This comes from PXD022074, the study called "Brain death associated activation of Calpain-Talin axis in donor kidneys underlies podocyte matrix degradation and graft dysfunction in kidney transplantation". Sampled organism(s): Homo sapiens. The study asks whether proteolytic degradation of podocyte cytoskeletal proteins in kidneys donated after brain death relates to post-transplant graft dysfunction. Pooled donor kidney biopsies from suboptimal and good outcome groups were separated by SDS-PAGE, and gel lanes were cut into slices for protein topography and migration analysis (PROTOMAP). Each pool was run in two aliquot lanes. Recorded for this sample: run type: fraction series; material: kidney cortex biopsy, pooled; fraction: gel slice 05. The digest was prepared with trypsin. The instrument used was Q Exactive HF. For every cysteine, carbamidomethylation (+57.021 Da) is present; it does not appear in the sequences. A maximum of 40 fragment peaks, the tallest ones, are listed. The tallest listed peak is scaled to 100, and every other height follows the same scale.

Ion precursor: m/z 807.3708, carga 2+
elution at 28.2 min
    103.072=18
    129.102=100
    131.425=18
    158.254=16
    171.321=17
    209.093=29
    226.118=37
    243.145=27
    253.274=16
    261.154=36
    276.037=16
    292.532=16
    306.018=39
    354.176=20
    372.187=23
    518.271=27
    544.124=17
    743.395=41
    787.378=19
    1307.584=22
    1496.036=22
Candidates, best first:
* NKEQLSDM(+15.99)M(+15.99)MINK, toss-up, 45%
* NKEQLSDM(+15.99)MM(+15.99)INK, long shot, 25%
* NKEQLSDMM(+15.99)M(+15.99)INK, long shot, 20%
The peaks do not settle the modification site.
Protein match: Ras GTPase-activating-like protein IQGAP1 (IQGAP1, P46940) | Protein positions: 941-953 | Protein's organism: Homo sapiens
Annotated peaks, assuming the first:
ion	m/z
y2	261.15
b2	243.15
b3	372.19
y1-18	129.10
b2-17	226.12
b3-18	354.18